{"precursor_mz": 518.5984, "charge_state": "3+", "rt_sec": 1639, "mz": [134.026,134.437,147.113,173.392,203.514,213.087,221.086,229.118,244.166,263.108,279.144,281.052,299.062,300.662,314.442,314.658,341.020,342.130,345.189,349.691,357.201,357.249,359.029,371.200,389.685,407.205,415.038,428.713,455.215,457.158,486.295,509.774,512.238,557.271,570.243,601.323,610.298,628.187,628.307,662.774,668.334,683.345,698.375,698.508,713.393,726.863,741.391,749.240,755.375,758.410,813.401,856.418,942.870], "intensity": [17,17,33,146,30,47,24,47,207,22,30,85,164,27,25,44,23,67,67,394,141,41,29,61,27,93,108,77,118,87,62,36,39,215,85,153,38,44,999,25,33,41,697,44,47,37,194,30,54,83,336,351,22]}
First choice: TSRPDAIDPDEIPK (99%)
Formula: C66H108N18O25
Theoretical neutral mass: 1552.7733 Da
Error: +0.0 ppm
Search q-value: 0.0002
Source protein: Glycerol-3-phosphate responsive antiterminator (FEAC_21430, A0A0D8FV75)
Location: 2-15
Measured neutral mass: 1552.773 Da
Fragment assignments: 147.11 (y1) | 213.09 (internal PD) | 229.12 (internal ID) | 244.17 (y2) | 314.66 (b6 2+) | 342.13 (internal PDE) | 345.19 (b3) | 349.69 (y6 2+) | 357.25 (y3) | 371.20 (b7 2+) | 407.21 (y7 2+) | 428.71 (b8 2+) | 455.22 (internal PDEI) | 457.16 (internal DPDE) | 486.30 (y4) | 512.24 (internal PDAID) | 557.27 (b5) | 601.32 (y5) | 610.30 (b6-H2O) | 628.31 (b6) | 698.38 (y6) | 713.39 (a7) | 741.39 (b7) | 813.40 (y7) | 856.42 (b8)

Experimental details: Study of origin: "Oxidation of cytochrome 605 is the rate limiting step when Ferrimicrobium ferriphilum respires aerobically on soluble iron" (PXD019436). The material is from Ferrimicrobium acidiphilum DSM 19497. Sample conditions: run type: fraction series; strain: DSM 19497; material: cells; fraction: basic reverse phase fraction 03. Cleavage enzyme: trypsin. Spectra from Orbitrap Fusion, fragmentation method HCD.